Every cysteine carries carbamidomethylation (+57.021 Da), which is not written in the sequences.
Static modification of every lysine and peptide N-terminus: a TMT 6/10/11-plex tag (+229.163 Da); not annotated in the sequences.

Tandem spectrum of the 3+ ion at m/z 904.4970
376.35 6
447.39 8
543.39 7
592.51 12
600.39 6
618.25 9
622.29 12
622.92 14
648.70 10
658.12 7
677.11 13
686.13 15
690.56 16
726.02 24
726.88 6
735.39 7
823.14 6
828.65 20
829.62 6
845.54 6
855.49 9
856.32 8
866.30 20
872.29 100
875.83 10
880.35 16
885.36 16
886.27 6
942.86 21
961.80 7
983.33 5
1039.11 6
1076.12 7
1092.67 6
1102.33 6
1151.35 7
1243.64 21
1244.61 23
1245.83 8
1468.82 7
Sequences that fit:
1. KSQS[Phospho]VDITAPGFNPLGGAGK | 55%
2. KS[Phospho]QSVDITAPGFNPLGGAGK | 40%
Too few site-determining ions to place the modification firmly.
Protein: Oxidation resistance protein 1 (Oxr1, Q4KMM3)
Protein positions: 12-31
Organism: Mus musculus
Observed mass: 2710.469 Da
Fragment annotation (first sequence): y1 = 376.35 | b6++ = 592.51 | y5 = 618.25 | y11++ = 622.29 | y12++ = 658.12 | b9-H3PO4++ = 686.13 | b8-H2O++ = 690.56 | b9-H2O++ = 726.02 | y7 = 828.65 | y7 isotope = 829.62 | b12++ = 885.36 | b13++ or y8 = 942.86 | b16++ = 1076.12 | y11 = 1243.64 | b9 = 1468.82

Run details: The specimen is from Mus musculus. Experimental condition: material: striatum; treatment: L-DOPA; extract: phosphopeptide enrichment (Fe-NTA). The peptides come from proteins digested with trypsin. Measured on Orbitrap Fusion (CID). Fragments were measured at unit resolution, so match them within 0.5 m/z.